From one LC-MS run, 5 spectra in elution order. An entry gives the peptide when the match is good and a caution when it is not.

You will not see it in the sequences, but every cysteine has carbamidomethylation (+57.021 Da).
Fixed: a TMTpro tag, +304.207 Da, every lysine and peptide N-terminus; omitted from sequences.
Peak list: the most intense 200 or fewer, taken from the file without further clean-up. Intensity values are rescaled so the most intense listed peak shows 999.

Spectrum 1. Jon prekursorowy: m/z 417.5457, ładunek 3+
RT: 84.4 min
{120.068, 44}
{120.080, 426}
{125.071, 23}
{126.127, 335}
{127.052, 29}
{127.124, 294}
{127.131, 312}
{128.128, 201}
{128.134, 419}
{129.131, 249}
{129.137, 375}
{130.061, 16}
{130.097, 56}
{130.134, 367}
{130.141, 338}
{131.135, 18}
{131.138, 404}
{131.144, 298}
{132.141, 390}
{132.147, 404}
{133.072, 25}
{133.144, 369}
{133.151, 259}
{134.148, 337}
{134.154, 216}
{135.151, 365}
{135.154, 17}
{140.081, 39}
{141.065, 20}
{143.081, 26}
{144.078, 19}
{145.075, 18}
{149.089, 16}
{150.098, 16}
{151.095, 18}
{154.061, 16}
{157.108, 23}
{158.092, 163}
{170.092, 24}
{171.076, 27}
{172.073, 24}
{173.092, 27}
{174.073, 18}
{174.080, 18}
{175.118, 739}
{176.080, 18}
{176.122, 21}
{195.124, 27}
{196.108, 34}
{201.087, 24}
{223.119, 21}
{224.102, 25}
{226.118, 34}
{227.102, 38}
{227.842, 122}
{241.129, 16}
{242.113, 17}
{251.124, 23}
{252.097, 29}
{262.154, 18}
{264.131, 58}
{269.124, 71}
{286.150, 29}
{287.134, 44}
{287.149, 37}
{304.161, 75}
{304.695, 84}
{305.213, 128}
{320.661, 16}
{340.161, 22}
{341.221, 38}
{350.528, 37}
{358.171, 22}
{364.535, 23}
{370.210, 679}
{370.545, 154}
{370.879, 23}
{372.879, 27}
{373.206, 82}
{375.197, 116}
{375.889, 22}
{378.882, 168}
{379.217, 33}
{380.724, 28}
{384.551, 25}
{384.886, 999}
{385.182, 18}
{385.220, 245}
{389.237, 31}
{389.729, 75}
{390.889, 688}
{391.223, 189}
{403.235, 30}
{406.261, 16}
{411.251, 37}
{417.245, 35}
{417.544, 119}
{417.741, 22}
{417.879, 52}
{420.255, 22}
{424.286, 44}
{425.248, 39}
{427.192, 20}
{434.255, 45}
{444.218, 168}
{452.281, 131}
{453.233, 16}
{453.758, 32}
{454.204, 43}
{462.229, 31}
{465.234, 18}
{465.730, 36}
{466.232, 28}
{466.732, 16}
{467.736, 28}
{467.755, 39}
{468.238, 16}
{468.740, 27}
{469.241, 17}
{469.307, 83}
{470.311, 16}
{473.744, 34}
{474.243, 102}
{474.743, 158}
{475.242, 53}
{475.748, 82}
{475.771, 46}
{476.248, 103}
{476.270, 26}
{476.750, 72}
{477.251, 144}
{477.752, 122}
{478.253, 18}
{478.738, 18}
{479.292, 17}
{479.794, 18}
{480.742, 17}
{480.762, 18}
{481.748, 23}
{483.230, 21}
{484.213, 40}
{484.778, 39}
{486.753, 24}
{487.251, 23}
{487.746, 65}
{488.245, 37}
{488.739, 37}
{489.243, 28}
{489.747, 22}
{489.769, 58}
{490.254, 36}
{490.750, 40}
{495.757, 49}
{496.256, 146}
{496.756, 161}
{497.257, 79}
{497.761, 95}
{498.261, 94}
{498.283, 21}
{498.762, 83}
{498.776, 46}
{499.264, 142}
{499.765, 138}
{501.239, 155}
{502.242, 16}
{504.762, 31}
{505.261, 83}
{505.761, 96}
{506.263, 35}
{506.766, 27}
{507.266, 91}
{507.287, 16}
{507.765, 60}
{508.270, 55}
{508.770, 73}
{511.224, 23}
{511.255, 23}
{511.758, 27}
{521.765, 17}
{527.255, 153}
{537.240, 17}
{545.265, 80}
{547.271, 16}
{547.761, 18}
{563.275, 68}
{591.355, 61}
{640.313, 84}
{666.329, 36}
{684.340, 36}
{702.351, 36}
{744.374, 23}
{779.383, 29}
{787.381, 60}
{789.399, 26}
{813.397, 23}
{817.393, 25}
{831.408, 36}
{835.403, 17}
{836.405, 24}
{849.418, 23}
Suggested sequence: FRT(ph)SAER (65%); alternatively FRTS(ph)AER (30%)
The site of the modification is ambiguous.
Neutral mass: 1249.615 Da
Fragment assignments (first sequence): 120.08 imm F, 126.13 reporter, 127.12 reporter, 127.13 reporter, 128.13 reporter, 128.13 reporter, 129.13 reporter, 129.14 reporter, 130.13 reporter, 130.14 reporter, 131.14 reporter, 131.14 reporter, 131.14 reporter, 132.14 reporter, 132.15 reporter, 133.14 reporter, 133.15 reporter, 134.15 reporter, 134.15 reporter, 135.15 reporter, 135.15 reporter, 157.11 y1-H2O, 158.09 y1-NH3, 175.12 y1, 176.12 y1 iso1, 286.15 y2-H2O, 287.13 y2-NH3, 304.16 y2, 304.70 b2^2+, 305.21 cleaved tag, 358.17 y3-NH3, 375.20 y3, 384.89 parent-H3PO4^3+, 385.22 parent-H3PO4^3+ iso1, 389.73 b4-H3PO4^2+, 417.54 parent^3+, 417.88 parent^3+ iso1, 424.29 a1, 425.25 b5-H3PO4^2+, 444.22 y4-H2O, 452.28 b1, 462.23 y4, 465.23 b5-H2O^2+, 489.77 b6-H3PO4^2+, 545.27 y5-H3PO4, 591.36 b2-NH3, 789.40 b3

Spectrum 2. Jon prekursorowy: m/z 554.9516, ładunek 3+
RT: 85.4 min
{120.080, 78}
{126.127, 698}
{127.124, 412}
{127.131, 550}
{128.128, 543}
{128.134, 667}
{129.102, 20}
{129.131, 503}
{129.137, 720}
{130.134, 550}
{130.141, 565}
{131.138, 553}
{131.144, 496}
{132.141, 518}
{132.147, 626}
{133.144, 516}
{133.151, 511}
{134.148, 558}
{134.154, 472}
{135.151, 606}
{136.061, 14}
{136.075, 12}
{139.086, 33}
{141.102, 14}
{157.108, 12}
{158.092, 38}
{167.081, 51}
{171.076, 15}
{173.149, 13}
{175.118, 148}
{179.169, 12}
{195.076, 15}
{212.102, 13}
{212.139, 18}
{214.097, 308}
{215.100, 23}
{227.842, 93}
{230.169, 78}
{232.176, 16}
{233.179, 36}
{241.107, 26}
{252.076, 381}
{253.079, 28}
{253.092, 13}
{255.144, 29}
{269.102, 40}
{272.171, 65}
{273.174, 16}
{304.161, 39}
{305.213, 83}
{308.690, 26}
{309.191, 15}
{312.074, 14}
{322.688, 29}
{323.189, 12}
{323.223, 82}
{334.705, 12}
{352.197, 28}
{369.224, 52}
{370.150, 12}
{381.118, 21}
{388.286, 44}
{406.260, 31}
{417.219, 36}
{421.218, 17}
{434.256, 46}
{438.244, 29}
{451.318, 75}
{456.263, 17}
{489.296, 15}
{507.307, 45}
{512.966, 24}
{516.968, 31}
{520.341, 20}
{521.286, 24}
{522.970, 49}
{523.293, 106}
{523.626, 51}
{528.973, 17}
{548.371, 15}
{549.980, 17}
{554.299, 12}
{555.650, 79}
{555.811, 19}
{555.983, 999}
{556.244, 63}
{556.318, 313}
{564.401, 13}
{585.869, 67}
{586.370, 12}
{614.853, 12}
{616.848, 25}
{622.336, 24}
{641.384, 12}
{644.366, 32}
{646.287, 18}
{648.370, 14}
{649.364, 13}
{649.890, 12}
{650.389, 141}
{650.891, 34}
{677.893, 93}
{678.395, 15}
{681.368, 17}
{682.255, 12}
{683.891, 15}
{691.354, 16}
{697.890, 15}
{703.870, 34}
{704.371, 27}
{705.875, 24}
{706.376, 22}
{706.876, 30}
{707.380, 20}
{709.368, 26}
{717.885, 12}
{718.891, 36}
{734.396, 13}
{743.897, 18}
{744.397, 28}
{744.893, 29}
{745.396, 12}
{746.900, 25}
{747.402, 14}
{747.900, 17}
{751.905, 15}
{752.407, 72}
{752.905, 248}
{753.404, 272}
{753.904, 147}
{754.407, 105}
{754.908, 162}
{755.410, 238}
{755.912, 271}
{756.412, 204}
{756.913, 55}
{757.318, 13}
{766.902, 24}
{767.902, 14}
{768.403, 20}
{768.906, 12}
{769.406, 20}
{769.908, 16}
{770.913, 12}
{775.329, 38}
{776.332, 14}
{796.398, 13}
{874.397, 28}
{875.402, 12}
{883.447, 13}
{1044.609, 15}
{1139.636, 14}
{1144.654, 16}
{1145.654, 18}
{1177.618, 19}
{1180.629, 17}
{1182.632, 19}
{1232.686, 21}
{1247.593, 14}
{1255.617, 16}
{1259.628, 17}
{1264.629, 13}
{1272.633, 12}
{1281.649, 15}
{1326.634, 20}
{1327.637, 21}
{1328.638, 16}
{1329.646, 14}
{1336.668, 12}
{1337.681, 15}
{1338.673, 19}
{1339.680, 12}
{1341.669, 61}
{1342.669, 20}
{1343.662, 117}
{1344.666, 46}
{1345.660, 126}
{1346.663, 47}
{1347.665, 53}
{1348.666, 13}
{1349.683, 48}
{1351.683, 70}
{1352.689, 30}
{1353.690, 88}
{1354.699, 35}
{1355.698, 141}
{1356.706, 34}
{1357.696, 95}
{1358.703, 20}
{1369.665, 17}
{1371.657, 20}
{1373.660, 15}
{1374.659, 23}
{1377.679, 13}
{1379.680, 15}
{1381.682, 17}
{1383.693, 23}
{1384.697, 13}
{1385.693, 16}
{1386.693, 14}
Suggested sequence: not identified
Neutral mass: 1661.833 Da

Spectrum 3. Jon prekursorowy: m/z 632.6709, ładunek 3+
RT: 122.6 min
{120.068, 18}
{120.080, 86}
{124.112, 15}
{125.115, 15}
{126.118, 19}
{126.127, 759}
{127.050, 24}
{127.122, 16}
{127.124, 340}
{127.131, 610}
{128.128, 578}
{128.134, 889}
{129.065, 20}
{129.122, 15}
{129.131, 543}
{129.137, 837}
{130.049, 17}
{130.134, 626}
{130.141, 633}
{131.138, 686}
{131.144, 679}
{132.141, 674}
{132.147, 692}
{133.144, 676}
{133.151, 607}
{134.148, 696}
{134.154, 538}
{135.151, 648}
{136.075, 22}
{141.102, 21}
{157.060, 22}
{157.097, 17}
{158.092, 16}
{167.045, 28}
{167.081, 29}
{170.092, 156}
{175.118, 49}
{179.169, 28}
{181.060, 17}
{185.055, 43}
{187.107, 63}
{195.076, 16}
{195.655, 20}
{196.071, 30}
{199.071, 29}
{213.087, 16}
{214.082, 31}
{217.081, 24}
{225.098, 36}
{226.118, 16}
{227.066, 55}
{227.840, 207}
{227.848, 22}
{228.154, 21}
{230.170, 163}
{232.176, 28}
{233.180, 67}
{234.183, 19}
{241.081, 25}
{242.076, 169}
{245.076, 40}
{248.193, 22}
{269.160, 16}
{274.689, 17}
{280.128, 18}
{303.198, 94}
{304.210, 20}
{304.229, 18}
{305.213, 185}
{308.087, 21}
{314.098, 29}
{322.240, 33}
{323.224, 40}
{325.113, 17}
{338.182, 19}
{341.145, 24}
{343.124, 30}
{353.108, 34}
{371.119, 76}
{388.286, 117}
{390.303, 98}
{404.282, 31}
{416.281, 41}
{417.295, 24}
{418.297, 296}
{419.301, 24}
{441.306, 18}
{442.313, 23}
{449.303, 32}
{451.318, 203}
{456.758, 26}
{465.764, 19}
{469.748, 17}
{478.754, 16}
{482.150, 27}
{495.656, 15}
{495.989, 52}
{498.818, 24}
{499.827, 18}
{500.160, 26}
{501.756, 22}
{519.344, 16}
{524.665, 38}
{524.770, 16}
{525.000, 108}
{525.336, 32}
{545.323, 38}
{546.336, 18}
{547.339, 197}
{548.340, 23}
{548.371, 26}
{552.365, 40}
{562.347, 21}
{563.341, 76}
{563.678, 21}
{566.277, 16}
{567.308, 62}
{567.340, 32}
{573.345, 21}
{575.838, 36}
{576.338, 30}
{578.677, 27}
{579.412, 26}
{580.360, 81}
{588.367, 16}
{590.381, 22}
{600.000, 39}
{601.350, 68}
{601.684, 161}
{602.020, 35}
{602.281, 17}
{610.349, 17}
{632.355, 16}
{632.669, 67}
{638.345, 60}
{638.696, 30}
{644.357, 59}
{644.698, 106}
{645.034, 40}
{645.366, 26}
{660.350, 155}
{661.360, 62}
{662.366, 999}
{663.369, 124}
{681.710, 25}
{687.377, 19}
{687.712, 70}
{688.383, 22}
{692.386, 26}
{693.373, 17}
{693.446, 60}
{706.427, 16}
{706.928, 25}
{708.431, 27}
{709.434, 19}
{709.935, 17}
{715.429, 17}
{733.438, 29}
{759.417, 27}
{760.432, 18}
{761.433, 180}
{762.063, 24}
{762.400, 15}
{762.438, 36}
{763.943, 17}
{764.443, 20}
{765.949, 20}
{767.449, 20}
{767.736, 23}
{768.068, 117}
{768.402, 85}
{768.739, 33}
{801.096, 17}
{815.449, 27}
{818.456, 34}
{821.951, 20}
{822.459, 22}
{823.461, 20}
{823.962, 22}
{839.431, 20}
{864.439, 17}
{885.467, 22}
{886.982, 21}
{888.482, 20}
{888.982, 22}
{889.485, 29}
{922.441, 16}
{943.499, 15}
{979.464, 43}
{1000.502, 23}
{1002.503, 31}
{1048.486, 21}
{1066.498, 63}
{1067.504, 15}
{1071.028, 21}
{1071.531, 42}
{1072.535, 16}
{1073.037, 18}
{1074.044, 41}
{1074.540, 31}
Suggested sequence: FDAPEDSHLEK (90%)
Modified residues: only the fixed ones; Formula: C72[13C]14H132N16[15N]4O27; Precursor mass error: -0.7 ppm; Neutral mass: 1894.991 Da
Fragment assignments: 120.08 imm F, 126.12 reporter, 126.13 reporter, 127.12 reporter, 127.12 reporter, 127.13 reporter, 128.13 reporter, 128.13 reporter, 129.13 reporter, 129.14 reporter, 130.13 reporter, 130.14 reporter, 131.14 reporter, 131.14 reporter, 132.14 reporter, 132.15 reporter, 133.14 reporter, 133.15 reporter, 134.15 reporter, 134.15 reporter, 135.15 reporter, 305.21 cleaved tag, 451.32 y1, 562.35 y2-H2O, 567.31 b2, 580.36 y2, 602.28 b8^2+, 610.35 a3, 632.67 parent^3+, 638.35 b3, 693.45 y3, 864.44 b5, 979.46 b6, 1048.49 b7-H2O, 1066.50 b7, 1067.50 b7 iso1

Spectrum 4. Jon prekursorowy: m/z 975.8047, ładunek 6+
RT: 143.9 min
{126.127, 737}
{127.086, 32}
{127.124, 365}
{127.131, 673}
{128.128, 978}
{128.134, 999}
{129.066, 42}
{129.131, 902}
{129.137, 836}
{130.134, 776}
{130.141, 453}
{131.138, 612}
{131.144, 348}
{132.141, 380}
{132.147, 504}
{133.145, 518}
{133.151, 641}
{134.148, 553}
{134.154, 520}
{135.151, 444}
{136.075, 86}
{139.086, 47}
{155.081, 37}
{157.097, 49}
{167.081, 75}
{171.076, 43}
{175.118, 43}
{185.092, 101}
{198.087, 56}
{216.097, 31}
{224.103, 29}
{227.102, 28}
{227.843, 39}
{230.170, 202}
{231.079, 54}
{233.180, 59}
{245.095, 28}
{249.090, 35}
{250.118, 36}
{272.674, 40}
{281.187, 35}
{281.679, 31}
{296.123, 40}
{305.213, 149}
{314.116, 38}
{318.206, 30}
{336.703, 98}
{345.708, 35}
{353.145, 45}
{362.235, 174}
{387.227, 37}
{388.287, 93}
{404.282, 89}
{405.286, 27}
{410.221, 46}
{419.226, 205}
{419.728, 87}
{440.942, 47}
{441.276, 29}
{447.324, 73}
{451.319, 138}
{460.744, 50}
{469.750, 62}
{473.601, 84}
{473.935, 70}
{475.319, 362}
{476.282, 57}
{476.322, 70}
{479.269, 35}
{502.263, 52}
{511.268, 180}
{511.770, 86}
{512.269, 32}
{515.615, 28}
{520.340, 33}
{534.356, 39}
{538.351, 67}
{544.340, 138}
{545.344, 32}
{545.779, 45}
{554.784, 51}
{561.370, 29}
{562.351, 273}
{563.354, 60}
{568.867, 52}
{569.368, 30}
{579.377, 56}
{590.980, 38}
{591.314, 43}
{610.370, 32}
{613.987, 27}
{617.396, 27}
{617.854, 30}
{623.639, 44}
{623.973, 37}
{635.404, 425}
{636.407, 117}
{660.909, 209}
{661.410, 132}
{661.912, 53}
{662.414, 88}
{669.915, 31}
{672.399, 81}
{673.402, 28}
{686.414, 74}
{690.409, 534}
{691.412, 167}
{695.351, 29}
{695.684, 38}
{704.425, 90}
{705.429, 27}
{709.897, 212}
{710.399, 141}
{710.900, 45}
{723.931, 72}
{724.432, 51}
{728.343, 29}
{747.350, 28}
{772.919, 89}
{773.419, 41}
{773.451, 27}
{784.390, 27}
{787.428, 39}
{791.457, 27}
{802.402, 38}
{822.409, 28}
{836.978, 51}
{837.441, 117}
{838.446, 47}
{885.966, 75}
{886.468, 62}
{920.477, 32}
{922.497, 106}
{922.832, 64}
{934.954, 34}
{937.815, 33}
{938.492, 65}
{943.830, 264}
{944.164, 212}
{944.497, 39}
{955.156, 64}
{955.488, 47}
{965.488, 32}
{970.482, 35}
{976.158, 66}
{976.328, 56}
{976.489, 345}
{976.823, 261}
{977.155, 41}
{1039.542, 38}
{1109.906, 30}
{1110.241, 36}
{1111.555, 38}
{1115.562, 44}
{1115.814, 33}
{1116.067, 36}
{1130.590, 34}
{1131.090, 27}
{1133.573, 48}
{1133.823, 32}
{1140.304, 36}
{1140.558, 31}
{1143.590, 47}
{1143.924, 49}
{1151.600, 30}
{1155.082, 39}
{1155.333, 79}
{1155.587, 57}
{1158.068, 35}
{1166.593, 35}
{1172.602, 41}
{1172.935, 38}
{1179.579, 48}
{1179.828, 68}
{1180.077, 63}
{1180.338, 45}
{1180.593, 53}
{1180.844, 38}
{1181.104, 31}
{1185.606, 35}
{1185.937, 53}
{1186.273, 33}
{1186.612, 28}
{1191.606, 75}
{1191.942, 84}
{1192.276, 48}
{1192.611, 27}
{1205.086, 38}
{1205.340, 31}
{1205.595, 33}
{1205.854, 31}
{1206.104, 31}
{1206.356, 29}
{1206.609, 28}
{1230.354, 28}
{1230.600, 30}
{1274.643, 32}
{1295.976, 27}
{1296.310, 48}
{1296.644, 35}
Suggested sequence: none found
Neutral mass: 5848.785 Da

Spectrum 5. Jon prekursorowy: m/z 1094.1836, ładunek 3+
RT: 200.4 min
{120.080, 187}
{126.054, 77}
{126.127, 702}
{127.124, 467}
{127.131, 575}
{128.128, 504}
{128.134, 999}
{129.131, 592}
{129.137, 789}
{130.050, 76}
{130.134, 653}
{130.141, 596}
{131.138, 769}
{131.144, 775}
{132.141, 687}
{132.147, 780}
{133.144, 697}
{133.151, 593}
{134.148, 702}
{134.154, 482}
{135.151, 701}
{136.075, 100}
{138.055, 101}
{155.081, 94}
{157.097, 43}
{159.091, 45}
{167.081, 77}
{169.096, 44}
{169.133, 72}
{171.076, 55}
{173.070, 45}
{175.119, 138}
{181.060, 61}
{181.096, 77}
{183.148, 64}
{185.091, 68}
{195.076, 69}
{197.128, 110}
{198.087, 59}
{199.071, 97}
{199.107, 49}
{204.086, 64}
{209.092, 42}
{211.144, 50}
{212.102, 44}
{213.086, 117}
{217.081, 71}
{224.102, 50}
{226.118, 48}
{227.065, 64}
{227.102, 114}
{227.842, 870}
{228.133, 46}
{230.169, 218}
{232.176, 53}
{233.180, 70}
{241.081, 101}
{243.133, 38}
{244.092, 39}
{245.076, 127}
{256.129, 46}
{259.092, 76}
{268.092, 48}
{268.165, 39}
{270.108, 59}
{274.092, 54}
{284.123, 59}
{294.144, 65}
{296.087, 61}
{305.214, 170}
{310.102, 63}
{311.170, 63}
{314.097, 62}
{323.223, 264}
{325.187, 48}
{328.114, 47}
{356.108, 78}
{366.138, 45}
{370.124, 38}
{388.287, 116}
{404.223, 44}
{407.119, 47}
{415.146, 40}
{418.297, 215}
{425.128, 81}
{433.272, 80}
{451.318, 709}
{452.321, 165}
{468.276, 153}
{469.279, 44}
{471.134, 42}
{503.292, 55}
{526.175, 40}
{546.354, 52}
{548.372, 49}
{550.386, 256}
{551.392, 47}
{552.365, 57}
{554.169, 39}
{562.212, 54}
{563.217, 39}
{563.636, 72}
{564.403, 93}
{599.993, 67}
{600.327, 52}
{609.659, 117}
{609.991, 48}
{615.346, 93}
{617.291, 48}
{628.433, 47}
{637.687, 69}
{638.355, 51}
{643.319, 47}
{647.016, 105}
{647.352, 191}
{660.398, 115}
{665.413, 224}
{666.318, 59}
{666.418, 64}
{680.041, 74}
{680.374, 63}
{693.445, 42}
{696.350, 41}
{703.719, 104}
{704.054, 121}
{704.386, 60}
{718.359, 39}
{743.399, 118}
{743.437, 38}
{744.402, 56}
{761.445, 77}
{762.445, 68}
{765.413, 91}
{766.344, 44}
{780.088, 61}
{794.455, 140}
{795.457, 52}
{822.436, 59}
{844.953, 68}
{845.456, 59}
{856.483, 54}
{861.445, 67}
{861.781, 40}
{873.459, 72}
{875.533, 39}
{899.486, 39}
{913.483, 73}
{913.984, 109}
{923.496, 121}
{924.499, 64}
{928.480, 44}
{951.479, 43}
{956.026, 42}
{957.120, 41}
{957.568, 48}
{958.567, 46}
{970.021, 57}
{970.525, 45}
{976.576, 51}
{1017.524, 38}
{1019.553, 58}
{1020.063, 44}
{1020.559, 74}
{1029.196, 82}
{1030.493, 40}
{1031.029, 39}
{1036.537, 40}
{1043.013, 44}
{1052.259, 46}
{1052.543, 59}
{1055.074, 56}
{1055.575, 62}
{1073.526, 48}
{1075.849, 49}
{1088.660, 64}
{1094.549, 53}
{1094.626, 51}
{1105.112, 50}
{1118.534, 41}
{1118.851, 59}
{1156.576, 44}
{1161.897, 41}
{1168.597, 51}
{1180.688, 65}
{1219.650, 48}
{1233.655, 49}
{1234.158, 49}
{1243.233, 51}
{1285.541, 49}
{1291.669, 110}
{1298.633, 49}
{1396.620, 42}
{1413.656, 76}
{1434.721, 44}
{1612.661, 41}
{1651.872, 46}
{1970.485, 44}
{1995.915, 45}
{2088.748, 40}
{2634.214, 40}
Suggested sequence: unassigned
Neutral mass: 3279.529 Da

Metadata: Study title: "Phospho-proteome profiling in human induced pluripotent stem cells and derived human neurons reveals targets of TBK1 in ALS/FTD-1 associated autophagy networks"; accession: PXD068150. Species sampled: Homo sapiens. Experimental condition: method: TMTpro 18-plex, Orbitrap HCD MS2. enzyme=trypsin. Fragmentation: HCD.